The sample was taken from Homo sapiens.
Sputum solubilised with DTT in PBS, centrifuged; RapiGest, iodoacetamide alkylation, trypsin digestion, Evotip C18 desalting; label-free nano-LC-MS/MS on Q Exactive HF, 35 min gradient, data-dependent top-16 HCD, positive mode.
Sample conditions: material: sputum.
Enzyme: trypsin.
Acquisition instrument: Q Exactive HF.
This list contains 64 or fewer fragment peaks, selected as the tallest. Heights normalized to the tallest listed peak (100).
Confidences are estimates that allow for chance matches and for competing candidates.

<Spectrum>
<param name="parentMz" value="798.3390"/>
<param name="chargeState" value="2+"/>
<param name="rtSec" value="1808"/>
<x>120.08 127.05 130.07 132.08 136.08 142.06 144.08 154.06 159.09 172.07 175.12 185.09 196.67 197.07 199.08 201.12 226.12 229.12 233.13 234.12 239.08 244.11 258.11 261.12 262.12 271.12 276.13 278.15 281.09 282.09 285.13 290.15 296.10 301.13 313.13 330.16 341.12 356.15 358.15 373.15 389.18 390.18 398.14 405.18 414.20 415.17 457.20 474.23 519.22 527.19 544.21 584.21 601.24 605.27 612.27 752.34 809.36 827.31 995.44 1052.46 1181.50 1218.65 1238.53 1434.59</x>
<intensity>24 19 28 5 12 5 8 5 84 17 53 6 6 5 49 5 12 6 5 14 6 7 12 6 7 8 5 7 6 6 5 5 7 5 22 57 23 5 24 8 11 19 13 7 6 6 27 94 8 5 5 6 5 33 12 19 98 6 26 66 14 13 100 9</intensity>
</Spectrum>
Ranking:
1) (+57.02)-NWGEGWGFMPSDR	0.50
Precursor neutral mass: 1594.663 Da
Peak assignments:
Imm-F	120.08
a1	144.08
Imm-W	159.09
b1	172.07
y1	175.12
internal-PS	185.09
internal-WG	244.11
y2	290.15
internal-GWG	301.13
a2	330.16
b2-NH3	341.12
b2	358.15
internal-WGE	373.15
b3-NH3	398.14
b3	415.17
y4-NH3	457.20
y4	474.23
b4-NH3	527.19
b4	544.21
b5-NH3	584.21
b5	601.24
y5	605.27
y6	752.34
y7	809.36
b7-NH3	827.31
y8	995.44
y9	1052.46
y10	1181.50
y11	1238.53